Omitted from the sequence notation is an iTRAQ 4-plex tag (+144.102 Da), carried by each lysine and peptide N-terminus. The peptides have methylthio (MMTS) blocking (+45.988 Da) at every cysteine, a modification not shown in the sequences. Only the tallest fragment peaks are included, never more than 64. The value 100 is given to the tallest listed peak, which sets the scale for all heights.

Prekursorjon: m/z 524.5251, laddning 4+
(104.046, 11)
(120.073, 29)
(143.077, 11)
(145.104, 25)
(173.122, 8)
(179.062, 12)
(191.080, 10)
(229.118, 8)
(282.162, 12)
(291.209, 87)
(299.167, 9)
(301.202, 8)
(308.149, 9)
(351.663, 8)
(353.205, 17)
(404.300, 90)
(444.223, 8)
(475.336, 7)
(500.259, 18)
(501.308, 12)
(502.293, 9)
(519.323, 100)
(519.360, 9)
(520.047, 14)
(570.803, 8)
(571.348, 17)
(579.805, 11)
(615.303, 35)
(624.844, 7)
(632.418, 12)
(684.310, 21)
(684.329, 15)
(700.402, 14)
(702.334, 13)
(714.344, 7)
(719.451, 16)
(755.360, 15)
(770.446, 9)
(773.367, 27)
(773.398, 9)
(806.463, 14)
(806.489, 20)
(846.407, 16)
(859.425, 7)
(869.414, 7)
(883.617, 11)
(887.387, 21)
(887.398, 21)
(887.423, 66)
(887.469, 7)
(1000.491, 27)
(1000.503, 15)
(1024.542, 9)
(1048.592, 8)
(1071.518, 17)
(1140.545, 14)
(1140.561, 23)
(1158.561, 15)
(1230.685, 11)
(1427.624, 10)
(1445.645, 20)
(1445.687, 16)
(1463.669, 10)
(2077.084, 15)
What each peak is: int. LD = 229.118 | y1 = 291.209 | b4(2+) = 308.149 | b5(2+) = 351.663 | b2 = 353.205 | y2 = 404.300 | y3-H2O = 501.308 | y3-NH3 = 502.293 | y3 = 519.323 | b4 = 615.303 | y4 = 632.418 | b5-H2O = 684.329 | b5 = 702.334 | y5 = 719.451 | b6-H2O = 755.360 | b6 = 773.367 | y6 = 806.463 | b15(2+) = 846.407 | b7-H2O = 869.414 | b7 = 887.423 | b8 = 1000.491 | y8 = 1024.542 | b9 = 1071.518 | b10-H2O = 1140.561 | b10 = 1158.561 | b13-H2O = 1445.645 | b13 = 1463.669
Top hit: HAFDSANLASMSSLDLK, 99%
Molecular formula: C85[13C]6H147N23[15N]2O29S
Theoretical neutral mass: 2094.0659 Da
Intensity explained: 60%
Bonds covered: 14 of 16
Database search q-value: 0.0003
Residues whose order the peaks leave open: H1-A2, F3-D4

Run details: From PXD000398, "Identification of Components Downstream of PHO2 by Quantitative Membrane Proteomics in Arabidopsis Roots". In terms of species, the sample is from Arabidopsis thaliana. Experimental condition: material: root; fraction: SCX fraction 48. enzyme=trypsin. Spectra were acquired on TripleTOF 5600.